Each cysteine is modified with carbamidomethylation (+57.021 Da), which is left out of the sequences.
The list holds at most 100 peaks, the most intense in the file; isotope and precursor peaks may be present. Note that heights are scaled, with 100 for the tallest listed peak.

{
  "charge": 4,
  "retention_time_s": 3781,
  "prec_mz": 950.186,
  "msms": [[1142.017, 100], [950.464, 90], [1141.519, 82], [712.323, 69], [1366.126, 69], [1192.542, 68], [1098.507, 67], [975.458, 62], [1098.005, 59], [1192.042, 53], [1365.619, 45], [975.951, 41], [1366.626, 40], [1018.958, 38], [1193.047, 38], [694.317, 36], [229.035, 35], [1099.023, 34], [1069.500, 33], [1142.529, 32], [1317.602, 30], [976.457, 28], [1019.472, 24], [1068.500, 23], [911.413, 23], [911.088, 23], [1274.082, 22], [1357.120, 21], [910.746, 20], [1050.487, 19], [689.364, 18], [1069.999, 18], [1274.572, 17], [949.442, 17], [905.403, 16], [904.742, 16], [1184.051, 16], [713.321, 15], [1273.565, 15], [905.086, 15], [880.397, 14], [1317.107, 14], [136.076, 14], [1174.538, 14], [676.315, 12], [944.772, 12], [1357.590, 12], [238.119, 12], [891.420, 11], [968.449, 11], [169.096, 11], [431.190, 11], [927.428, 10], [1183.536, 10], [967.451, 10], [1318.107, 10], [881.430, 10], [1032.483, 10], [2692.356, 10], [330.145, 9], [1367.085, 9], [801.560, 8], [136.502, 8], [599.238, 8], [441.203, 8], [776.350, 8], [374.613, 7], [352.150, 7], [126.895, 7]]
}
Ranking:
  GEHSSTLPASTPSYTSGTSPTSLSSLEEDSDSSPSRR - probable, 90%
Mods: none
Elemental formula: C154H245N45O67
Theoretical neutral mass: 3796.7147 Da
From protein: Protein bassoon (BSN, Q9UPA5)
Order not shown by the fragments: G1-T6, P8-A9, P20-L23, S24-D29, S30-D31, S32-R37
Fragment annotation:
136.076  immonium Y
169.096  internal-PA
352.150  internal-SYT
599.238  b6
689.364  y6
694.317  b7-H2O
712.323  b7
713.321  b7 13C
776.350  y14(2+)
880.397  b9
891.420  y8
910.746  y26(3+)
911.088  y26(3+) 13C
967.451  b10
968.449  b10 13C
975.458  y18(2+)
975.951  y18(2+) 13C
976.457  y18(2+) 13C2
1018.958  y19(2+)
1050.487  b11-H2O
1068.500  b11
1069.500  y20(2+)
1069.999  y20(2+) 13C
1098.005  y21(2+)
1098.507  y21(2+) 13C
1141.519  y22(2+)
1142.017  y22(2+) 13C
1142.529  y22(2+) 13C2
1183.536  y23-NH3(2+)
1192.042  y23(2+)
1192.542  y23(2+) 13C
1193.047  y23(2+) 13C2
1273.565  y24(2+)
1317.107  y25(2+)
1317.602  y25(2+) 13C
1318.107  y25(2+) 13C2
1357.120  y26-NH3(2+)
1365.619  y26(2+)
1366.126  y26(2+) 13C
1366.626  y26(2+) 13C2

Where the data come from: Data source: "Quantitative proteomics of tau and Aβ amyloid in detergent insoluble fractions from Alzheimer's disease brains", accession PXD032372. Source species: Homo sapiens. Protein cleavage by trypsin. Spectra from Orbitrap Eclipse, fragmentation method HCD.